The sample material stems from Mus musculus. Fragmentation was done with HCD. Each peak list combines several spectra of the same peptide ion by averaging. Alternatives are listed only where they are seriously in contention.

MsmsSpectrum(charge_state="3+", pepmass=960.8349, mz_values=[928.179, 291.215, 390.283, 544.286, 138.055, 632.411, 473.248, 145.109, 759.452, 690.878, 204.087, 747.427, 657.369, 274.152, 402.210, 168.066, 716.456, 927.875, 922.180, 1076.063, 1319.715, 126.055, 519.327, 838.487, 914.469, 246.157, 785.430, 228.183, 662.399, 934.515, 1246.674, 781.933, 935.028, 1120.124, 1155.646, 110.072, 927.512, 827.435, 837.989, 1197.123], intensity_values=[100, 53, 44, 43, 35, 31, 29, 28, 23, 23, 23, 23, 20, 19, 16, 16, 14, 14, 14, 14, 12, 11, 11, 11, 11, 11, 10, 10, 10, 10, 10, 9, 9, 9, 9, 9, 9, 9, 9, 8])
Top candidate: [iTRAQ4plex]-EQAALQEGHK[iTRAQ4plex]LC[Carbamidomethyl]LS[Phospho]TVDLEVK[iTRAQ4plex] (confidence 0.60); [iTRAQ4plex]-EQAALQEGHK[iTRAQ4plex]LC[Carbamidomethyl]LST[Phospho]VDLEVK[iTRAQ4plex] (confidence 0.35)
The site of the modification is ambiguous.
Protein match: Large neutral amino acids transporter small subunit 4 (Slc43a2, Q8CGA3); Organism: Mus musculus
Fragment matches for the first candidate: 110.072 = immonium H, 145.109 = tag ion, 246.157 = a1, 274.152 = b1, 291.215 = y1, 390.283 = y2, 402.210 = b2, 473.248 = b3, 519.327 = y3, 544.286 = b4, 632.411 = y4, 657.369 = b5, 690.878 = b10++, 785.430 = b6, 827.435 = b12++, 837.989 = y12-H3PO4++, 838.487 = y12-H3PO4++ isotope, 914.469 = b7, 928.179 = precursor-H3PO4+++, 935.028 = y14-H3PO4++, 1076.063 = b17-H3PO4++, 1120.124 = y17-H3PO4++, 1155.646 = y18-H3PO4++, 1197.123 = b19-H3PO4++